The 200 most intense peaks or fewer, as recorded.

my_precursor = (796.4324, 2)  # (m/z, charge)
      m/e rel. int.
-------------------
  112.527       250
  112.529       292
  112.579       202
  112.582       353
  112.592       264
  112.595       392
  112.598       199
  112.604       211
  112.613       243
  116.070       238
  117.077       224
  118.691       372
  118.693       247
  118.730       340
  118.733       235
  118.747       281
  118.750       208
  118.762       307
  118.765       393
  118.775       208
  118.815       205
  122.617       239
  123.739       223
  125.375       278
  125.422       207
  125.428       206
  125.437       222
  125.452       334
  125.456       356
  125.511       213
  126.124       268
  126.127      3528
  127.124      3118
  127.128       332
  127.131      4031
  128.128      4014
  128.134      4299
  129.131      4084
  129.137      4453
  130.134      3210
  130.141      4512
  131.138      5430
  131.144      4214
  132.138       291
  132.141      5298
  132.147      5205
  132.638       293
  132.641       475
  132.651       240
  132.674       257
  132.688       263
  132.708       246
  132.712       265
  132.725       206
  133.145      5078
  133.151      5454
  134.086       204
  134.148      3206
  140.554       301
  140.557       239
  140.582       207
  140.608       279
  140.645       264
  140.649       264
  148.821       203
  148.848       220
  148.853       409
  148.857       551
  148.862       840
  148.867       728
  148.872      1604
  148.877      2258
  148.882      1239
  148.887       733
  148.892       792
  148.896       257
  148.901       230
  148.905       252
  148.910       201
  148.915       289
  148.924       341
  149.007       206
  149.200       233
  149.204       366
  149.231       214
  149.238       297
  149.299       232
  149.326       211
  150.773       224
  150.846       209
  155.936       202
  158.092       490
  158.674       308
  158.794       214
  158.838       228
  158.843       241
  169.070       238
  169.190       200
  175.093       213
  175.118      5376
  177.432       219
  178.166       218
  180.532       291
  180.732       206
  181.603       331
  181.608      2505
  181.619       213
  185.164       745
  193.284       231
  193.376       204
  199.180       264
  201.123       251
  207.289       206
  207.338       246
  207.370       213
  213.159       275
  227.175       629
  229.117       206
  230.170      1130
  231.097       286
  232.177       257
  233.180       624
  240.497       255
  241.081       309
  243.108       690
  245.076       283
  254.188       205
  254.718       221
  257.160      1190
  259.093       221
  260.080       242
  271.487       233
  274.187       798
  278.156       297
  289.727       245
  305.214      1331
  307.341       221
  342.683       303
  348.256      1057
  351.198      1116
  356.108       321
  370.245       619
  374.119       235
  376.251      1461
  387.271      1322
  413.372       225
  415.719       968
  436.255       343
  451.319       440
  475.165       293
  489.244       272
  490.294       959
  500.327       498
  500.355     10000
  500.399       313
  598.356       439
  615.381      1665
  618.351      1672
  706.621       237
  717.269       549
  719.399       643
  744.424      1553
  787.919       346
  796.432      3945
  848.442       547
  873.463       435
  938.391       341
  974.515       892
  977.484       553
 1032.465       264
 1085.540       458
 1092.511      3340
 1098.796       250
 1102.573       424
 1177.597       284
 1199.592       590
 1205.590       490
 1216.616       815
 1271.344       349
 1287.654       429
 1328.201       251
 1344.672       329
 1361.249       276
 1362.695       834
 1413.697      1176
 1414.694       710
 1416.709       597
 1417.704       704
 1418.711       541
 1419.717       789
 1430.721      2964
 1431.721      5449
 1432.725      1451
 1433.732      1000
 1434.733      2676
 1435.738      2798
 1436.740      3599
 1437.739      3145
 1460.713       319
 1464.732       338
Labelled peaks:
  500.355 y4
  133.151 tag reporter
  131.138 tag reporter
  175.118 y1
  132.141 tag reporter
  132.147 tag reporter
  133.145 tag reporter
  130.141 tag reporter
  129.137 tag reporter
  128.134 tag reporter
  131.144 tag reporter
  129.131 tag reporter
  127.131 tag reporter
  128.128 tag reporter
  796.432 p++
  126.127 tag reporter
  1092.511 b7
  130.134 tag reporter
  134.148 tag reporter
  127.124 tag reporter
  618.351 b3
  615.381 y5
  744.424 y6
  376.251 b1
  305.214 cleaved tag
  387.271 y3
  257.160 y2-NH3
  348.256 a1
  490.294 b2
  974.515 y8
  1216.616 y10
  274.187 y2
  185.164 int(LV-CO)
  243.108 int(NQ)
  719.399 b4
  227.175 int(IL)
  370.245 y3-NH3
  1199.592 y10-NH3
  977.484 b6
  848.442 b5
  158.092 y1-NH3
  1205.590 b8
  1085.540 y9-NH3
  598.356 y5-NH3
  873.463 y7
  1102.573 y9
  787.919 p-NH3++
  127.128 tag reporter
  356.108 int(EED-H2O)
  241.081 int(EE-H2O)
  475.165 int(TEED)
  132.138 tag reporter
  231.097 int(TE)
  1177.597 a8
  245.076 int(ED)
  213.159 int(LV)
  126.124 tag reporter
  199.180 int(IL-CO)
  201.123 int(DI-CO)
  374.119 int(EED)
  259.093 int(EE)
  229.117 int(DI)
What it could be: {"(tmtpro)-ANQTEEDILVR": "confident, 99%"}
Chemical formula: C61[13C]7H115N17[15N]2O24; Error: -2.2 ppm; Matched intensity: 62%; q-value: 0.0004; Source protein: NADH-cytochrome b5 reductase 2 (CYB5R2, Q6BCY4); Protein positions: 184-194; Measured neutral mass: 1590.850 Da

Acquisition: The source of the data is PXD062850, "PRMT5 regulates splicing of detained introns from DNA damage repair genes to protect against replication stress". Source species: Homo sapiens. Urea lysis, reduction and alkylation, chloroform-methanol precipitation, LysC/trypsin digestion, TMT labelling, basic pH reversed-phase fractionation (96 concatenated to 24, 12 analysed), LC-MS/MS on Orbitrap Eclipse. The protein sample was treated with trypsin for digestion. Spectra were recorded on Orbitrap Eclipse using HCD fragmentation.